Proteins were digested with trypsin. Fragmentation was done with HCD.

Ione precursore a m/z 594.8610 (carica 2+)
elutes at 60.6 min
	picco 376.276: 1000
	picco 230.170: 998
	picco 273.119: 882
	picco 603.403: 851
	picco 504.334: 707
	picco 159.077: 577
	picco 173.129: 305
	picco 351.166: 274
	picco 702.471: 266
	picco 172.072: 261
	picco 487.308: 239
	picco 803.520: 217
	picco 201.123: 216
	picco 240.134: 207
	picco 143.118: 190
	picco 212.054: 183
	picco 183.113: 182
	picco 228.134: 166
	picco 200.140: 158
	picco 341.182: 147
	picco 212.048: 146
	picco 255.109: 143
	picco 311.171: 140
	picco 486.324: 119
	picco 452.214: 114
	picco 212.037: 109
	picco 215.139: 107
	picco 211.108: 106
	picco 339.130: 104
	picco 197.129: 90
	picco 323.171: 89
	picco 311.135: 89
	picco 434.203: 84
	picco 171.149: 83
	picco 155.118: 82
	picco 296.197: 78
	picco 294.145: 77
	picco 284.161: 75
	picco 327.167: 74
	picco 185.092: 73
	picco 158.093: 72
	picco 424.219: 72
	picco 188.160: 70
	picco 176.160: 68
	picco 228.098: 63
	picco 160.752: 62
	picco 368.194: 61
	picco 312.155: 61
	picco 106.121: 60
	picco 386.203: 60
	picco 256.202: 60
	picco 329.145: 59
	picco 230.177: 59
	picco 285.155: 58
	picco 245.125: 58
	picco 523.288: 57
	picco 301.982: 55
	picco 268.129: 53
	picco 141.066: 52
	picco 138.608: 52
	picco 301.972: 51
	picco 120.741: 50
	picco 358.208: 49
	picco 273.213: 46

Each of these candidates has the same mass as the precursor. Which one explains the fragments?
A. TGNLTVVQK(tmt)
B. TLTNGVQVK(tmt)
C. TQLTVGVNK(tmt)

(A)

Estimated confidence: 99%
Ion assignments: y1 = 376.276 | y2 = 504.334 | y3 = 603.403 | y4 = 702.471 | y5 = 803.520 | b2 = 159.077 | b3 = 273.119 | b4 = 386.203 | y2-H2O = 486.324 | y2-NH3 = 487.308 | b2-H2O = 141.066 | b3-H2O = 255.109 | b4-H2O = 368.194 | a3 = 245.125 | a4 = 358.208 | int. GN = 172.072 | int. TV-CO = 173.129 | int. TV-H2O = 183.113 | int. LT-H2O = 197.129 | int. NL-CO = 200.140 | int. TV = 201.123 | int. LT = 215.139 | int. NL = 228.134 | int. GNL = 285.155 | tag ion = 230.170